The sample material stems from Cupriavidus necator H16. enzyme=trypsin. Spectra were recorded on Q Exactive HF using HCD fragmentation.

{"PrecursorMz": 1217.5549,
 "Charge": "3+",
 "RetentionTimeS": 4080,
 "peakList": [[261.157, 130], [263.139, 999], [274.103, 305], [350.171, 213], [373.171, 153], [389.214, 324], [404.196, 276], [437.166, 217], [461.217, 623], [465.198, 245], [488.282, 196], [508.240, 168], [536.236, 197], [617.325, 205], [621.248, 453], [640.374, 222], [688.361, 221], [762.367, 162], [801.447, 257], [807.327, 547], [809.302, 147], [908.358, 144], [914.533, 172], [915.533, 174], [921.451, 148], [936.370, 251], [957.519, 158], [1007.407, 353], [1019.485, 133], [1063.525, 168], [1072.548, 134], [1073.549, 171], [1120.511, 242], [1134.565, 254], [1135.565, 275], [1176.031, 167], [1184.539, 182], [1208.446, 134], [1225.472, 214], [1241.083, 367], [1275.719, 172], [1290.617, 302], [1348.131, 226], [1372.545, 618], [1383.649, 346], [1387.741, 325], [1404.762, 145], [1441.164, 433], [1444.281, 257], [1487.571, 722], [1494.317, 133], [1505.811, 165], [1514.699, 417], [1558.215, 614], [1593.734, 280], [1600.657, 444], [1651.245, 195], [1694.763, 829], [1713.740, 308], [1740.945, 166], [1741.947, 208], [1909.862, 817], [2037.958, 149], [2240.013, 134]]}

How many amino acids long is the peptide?
31 residues in total.

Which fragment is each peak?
{"y3+ +PC[+57.0215]K": 404.196, "y4+ +G": 461.217, "y5+ +C[+57.0215]": 621.248, "y6+ +W": 807.327, "y7+ +E": 936.370, "y8+ +A": 1007.407, "y9+ +W[+31.9898]": 1225.472, "y10+ +F": 1372.545, "y11+ +D": 1487.571, "y12+ +L": 1600.657, "y13+ +L": 1713.740, "y15+ +PV": 1909.862, "y16+ +K": 2037.958, "y16++": 1019.485, "y18+ +SD": 2240.013, "y18++": 1120.511, "y19++ +Q": 1184.539, "y20++ +L": 1241.083, "y21++ +V": 1290.617, "y22++ +D": 1348.131, "y23++ +A": 1383.649, "y24++ +D": 1441.164, "y25++ +F": 1514.699, "y26++ +S": 1558.215, "y27++ +A": 1593.734, "y28++ +D": 1651.245, "y29++ +S": 1694.763, "b2+ +YV": 263.139, "b3+ +S": 350.171, "b4+ +D": 465.198, "b5+ +A": 536.236, "y9-NH3+": 1208.446, "y19-NH3++": 1176.031, "a5+": 508.240, "int(SDA)": 274.103, "int(VSDA)": 373.171}

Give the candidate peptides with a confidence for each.
YVSDASFDADVLQSDKPVLLDFW[+31.9898]AEWC[+57.0215]GPC[+57.0215]K (fairly confident, 90%)

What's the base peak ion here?
Peak at m/z 263.139, assigned b2+: the first 2 residues (YV), charge 1+.

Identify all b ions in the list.
b2, b3, b4 and b5.

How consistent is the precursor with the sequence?
Calculated m/z: 1217.5533; error: +1.3 ppm.

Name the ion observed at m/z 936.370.
m/z 936.370 represents y7+, namely the last 7 residues (EWCGPCK), charge 1+.